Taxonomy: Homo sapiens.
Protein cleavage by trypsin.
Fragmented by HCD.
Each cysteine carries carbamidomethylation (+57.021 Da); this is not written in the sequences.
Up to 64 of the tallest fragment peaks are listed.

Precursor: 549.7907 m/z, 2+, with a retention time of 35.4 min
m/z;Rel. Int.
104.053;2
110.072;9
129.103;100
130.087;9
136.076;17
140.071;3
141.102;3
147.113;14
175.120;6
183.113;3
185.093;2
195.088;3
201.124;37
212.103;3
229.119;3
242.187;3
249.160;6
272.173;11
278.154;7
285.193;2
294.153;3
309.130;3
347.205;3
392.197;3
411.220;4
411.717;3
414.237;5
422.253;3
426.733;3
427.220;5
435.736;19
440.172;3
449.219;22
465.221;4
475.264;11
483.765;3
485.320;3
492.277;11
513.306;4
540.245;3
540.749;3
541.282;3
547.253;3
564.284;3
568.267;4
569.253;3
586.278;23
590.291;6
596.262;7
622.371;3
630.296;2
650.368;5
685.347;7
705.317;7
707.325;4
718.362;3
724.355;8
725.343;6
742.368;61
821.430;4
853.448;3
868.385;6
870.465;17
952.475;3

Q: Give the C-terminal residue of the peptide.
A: Lysine (K).

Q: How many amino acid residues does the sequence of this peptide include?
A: It contains 10 residues.

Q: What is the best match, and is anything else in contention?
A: DLKGVHGNMK - firm

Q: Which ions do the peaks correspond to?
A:
129.103: y(1)-H2O
742.368: y(7)
201.124: a(2)
586.278: y(5)
449.219: y(4)
435.736: y(8)^2
870.465: y(8)
147.113: y(1)
492.277: y(9)^2
130.087: y(1)-NH3
110.072: imm(H)
685.347: y(6)
278.154: y(2)
725.343: y(7)-NH3
650.368: b(6)
414.237: b(4)
427.220: y(8)-NH3^2
821.430: b(8)
411.220: b(8)^2
513.306: b(5)
952.475: b(9)
569.253: y(5)-NH3
309.130: internal HGN
392.197: y(3)
541.282: precursor-NH3^2
242.187: internal LK
440.172: internal HGNM
229.119: b(2)
195.088: internal HG
483.765: y(9)-NH3^2
622.371: a(6)
422.253: internal KGVH
285.193: internal KGV
104.053: imm(M)

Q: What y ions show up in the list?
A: y1, y2, y3, y4, y5, y6, y7, y8 and y9.